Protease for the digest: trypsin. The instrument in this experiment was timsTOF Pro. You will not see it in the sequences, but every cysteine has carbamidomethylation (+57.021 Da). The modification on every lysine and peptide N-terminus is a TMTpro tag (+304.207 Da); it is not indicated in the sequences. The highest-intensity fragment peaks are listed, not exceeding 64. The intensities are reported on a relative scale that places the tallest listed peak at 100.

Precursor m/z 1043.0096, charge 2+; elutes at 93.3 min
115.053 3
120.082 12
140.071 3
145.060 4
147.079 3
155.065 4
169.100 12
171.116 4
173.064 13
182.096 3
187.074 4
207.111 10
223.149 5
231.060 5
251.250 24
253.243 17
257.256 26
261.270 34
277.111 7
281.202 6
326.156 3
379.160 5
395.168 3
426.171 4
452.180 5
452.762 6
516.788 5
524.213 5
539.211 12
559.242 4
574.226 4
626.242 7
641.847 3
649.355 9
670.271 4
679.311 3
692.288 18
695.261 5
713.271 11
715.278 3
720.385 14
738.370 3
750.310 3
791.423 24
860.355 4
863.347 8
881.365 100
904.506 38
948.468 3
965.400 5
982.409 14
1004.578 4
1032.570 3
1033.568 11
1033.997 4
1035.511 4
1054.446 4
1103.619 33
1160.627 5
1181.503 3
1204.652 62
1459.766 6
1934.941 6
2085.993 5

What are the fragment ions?
452.180  y4
539.211  y5
626.242  y6
713.271  y7
881.365  y9
982.409  y10
1181.503  y12
649.355  b3
720.385  b4
791.423  b5
904.506  b6
1032.570  b7
1103.619  b8
1204.652  b9
1459.766  b12
695.261  y7-H2O
863.347  y9-H2O
965.400  y10-NH3
1934.941  b17-H2O
1004.578  a7
1033.997  precursor-H2O++
120.082  immonium F

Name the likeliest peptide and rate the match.
TQDAAIQATPASSSFDGN (prob. 0.99)